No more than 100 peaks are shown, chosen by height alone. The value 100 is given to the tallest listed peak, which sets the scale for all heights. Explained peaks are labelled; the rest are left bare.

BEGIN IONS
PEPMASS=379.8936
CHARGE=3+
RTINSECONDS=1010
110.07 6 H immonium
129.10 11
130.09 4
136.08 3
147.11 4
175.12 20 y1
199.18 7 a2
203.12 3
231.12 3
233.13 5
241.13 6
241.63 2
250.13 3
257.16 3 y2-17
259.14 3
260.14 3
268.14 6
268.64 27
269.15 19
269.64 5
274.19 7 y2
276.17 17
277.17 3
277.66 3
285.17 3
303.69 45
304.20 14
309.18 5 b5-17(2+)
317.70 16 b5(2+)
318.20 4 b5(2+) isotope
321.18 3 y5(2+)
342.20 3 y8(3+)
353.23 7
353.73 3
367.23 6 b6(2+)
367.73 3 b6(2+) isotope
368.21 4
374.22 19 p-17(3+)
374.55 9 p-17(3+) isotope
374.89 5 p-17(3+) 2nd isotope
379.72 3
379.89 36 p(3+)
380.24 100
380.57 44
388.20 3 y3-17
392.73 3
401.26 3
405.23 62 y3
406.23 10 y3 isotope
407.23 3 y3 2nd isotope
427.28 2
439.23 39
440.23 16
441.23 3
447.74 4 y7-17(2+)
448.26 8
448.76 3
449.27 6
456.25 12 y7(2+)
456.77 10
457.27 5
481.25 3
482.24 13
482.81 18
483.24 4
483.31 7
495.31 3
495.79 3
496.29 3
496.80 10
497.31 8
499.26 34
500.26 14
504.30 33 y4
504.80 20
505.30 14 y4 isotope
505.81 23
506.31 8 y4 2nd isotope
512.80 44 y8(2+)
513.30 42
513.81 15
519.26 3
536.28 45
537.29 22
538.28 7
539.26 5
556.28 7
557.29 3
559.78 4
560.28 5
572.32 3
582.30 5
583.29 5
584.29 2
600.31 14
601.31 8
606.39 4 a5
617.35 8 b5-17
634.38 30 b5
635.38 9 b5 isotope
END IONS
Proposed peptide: ILRNHVMVR
Est. probability: 99%
Molecular formula: C49H88N18O11S
Theoretical neutral mass: 1136.6601 Da
Cleavages seen: 7 of 8
Precursor neutral mass: 1136.659 Da

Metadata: The data were collected using HCD fragmentation. The peptides are synthetic standards.